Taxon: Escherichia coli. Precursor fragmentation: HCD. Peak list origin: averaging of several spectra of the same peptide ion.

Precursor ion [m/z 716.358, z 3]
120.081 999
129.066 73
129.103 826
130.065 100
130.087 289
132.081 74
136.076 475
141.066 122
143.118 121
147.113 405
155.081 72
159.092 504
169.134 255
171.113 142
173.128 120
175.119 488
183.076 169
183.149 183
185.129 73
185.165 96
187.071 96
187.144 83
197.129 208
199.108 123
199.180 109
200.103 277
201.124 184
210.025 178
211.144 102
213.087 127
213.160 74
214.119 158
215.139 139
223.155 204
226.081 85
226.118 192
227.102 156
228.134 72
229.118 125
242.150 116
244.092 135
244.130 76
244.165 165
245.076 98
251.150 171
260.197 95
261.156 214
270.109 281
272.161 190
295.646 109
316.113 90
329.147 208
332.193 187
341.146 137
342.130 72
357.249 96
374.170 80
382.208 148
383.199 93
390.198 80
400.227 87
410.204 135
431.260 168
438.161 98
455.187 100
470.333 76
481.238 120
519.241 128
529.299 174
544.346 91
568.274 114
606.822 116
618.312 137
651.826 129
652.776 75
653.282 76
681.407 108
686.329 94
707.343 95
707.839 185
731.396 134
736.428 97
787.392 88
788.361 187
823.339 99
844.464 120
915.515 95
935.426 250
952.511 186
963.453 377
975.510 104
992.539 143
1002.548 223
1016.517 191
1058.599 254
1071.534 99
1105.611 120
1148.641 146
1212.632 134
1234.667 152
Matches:
#1 LPN[Deamidated]GANYGFPVSTM[Oxidation]HIVANK (moderate, 70%)
#2 LPNGAN[Deamidated]YGFPVSTM[Oxidation]HIVANK (very low, 25%)
Localization is not certain.
Identified fragments, taking the likeliest candidate: 120.08 is imm. F | 129.10 is y1-H2O+ | 130.09 is y1-NH3+ | 136.08 is imm. Y | 147.11 is y1+ | 183.15 is a2+ | 211.14 is b2+ | 244.09 is int(N[Deamidated]GA) | 244.13 is y2-NH3+ | 261.16 is y2+ | 270.11 is int(PN[Deamidated]G) | 332.19 is y3+ | 341.15 is int(PN[Deamidated]GA) | 383.20 is b4+ | 431.26 is y4+ | 455.19 is int(PN[Deamidated]GAN) | 544.35 is y5+ | 568.27 is b6+ | 606.82 is y11++ | 681.41 is y6+ | 788.36 is b8+ | 935.43 is b9+ | 952.51 is y9-CH4SO+ | 1016.52 is y9+ | 1148.64 is y11-CH4SO+ | 1212.63 is y11+